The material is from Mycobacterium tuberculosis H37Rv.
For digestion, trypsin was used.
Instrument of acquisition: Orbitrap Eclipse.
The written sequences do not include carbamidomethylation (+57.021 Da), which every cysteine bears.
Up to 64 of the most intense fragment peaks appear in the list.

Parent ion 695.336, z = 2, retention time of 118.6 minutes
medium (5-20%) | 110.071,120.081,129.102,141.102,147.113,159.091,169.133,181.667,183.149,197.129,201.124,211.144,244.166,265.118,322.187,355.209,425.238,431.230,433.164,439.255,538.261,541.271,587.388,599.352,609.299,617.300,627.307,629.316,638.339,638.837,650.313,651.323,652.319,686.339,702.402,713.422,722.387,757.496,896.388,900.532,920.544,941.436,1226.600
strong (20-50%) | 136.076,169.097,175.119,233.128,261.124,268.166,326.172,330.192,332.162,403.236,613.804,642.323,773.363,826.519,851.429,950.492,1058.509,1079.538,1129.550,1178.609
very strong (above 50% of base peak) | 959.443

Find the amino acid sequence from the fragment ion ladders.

The uncharged mass of the precursor at m/z 695.336 (2+) is 1388.657 Da.

Starting from water plus a proton (19.018), the y series reads from the C-terminus:
y1 147.113: +128.095 = K
y3 355.209: +208.096 = maybe A + H; order not shown
y(n) 541.271: +186.062 = maybe W, or A + D, or E + G; order not shown
y(n) 642.323: +101.052 = T
y(n) 773.363: +131.040 = M
y(n) 959.443: +186.080 = W
y(n) 1058.509: +99.066 = V
y(n) 1129.550: +71.041 = A
y(n) 1226.600: +97.050 = P
Final y -> MH+: 163.06 = Y

Reading from the N-terminal end, the b series starts at a proton (1.007):
b2 261.124: +260.117 = maybe L/I + M(+15.99), or P + Y; order not shown
b3 332.162: +71.038 = A
b4 431.230: +99.068 = V

Reading, N- to C-terminus: YPAVWMT{186.062}{208.096}K (unresolved stretches are given as masses).

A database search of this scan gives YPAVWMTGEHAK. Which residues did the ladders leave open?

The gap of 186.062 is GE, calculated 186.064.
The gap of 208.096 is HA, calculated 208.096.
The whole peptide comes to 1388.655 Da, against 1388.657 measured.

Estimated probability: 0.99
Peak assignments: 959.443 = y8, 332.162 = b3, 773.363 = y7, 1129.550 = y10, 1058.509 = y9, 136.076 = Imm-Y, 261.124 = b2, 613.804 = y11++, 642.323 = y6, 268.166 = internal-PAV, 169.097 = internal-PA, 403.236 = a4, 233.128 = a2, 355.209 = y3, 431.230 = b4, 129.102 = y1-H2O, 541.271 = y5, 141.102 = internal-PA-CO, 159.091 = Imm-W, 941.436 = y8-H2O, 147.113 = y1, 110.071 = Imm-H, 1226.600 = y11, 201.124 = y2-NH3, 686.339 = internal-PAVWMT
Probable second peptide in the scan: LPVEVELASEFR, 2+, precursor 694.88. Ions: 175.119 = y1, 211.144 = b2, 322.187 = y2, 439.255 = b4, 538.261 = y4, 609.299 = y5, 722.387 = y6, 851.429 = y7, 950.492 = y8, 1079.538 = y9, 1178.609 = y10